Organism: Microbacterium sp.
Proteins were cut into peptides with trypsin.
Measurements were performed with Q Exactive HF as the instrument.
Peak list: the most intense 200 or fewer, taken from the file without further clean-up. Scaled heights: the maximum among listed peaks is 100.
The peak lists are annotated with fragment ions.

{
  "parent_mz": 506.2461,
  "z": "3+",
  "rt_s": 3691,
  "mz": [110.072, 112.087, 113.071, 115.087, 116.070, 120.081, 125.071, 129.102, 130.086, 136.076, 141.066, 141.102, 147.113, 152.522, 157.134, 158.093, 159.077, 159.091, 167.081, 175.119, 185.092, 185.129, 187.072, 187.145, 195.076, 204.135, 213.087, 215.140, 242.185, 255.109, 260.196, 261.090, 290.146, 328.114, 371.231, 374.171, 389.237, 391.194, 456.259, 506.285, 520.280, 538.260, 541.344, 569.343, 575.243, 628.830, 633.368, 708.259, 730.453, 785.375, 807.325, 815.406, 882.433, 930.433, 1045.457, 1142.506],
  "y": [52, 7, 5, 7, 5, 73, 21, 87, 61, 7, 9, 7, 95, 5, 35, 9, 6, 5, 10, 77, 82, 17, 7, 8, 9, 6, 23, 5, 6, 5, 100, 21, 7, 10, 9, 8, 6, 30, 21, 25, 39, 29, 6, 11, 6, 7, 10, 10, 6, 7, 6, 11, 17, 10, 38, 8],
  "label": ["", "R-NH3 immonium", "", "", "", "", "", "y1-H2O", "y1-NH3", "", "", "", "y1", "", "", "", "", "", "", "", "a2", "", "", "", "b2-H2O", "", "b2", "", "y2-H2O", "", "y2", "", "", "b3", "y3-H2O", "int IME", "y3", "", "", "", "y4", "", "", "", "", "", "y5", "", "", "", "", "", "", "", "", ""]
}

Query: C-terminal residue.
Residue: lysine (K).

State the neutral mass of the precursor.
1515.716 Da, from (m/z − 1.00728) × 3.

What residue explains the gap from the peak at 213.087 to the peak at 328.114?
The observed gap, 115.027, agrees with the residue mass of aspartate (D), 115.027.

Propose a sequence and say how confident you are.
#1 DPDDARDVIMEIK (confidence 90%)

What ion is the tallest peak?
The peak at m/z 260.196 is the ion y2, which here means the last 2 residues (IK), charge 1+.

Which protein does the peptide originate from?
Peptide chain release factor 1 (prfA, A0A4Y3QGY8, Microbacterium testaceum), residues 102 to 114 (shared; other genes: 1).